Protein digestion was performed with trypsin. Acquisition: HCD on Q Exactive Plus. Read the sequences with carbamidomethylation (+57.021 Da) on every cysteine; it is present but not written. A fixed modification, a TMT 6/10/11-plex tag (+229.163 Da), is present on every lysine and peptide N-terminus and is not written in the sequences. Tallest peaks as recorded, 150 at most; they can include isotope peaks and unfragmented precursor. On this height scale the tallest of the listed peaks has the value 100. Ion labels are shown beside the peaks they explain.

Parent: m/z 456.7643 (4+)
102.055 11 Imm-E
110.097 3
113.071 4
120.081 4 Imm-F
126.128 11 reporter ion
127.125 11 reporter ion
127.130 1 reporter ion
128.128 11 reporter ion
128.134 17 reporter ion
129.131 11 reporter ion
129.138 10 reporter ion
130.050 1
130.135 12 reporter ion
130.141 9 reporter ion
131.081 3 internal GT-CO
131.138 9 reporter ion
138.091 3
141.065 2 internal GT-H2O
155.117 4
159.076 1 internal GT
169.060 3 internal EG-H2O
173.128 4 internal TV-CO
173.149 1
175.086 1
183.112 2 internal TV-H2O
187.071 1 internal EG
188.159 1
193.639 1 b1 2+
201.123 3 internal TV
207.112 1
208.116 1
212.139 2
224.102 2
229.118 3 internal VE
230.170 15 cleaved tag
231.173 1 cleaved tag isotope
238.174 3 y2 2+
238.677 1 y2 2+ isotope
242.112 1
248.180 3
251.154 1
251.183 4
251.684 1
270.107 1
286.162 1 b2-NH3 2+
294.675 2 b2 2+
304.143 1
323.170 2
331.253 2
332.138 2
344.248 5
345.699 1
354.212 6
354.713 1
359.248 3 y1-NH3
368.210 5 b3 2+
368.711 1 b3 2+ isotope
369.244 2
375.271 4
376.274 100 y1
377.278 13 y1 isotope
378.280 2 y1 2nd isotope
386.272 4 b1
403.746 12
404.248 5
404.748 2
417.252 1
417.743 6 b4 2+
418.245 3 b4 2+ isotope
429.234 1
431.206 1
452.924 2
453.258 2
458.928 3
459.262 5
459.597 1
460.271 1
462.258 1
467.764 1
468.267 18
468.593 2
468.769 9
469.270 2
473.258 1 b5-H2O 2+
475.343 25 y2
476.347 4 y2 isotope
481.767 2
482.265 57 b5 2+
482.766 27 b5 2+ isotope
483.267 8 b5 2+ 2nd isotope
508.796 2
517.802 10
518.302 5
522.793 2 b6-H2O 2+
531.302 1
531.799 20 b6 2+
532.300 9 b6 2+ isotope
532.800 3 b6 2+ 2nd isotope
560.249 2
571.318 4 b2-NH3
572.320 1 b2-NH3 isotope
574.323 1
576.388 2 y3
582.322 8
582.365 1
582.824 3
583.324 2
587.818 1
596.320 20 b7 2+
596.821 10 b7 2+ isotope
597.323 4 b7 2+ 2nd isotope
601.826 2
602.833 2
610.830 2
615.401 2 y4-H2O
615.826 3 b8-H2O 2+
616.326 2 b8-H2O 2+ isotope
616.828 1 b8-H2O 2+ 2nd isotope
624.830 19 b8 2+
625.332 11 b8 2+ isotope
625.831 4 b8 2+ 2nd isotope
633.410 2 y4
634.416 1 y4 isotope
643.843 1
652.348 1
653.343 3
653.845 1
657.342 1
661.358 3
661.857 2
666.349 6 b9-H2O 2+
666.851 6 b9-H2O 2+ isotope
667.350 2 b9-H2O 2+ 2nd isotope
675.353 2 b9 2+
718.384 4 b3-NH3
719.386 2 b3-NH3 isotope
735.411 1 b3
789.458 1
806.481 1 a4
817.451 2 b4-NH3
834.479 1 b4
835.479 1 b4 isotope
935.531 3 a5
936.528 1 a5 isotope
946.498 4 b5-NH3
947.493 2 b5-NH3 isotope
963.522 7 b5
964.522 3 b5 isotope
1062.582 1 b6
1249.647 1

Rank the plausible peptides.
RW[Oxidation]FVEVEGTVK
Confidence in the match: highly likely
Other possibilities: none found

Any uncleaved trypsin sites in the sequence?
After R1; 1 in total.

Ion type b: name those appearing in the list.
b1, b2, b3, b4, b5, b6, b7, b8 and b9.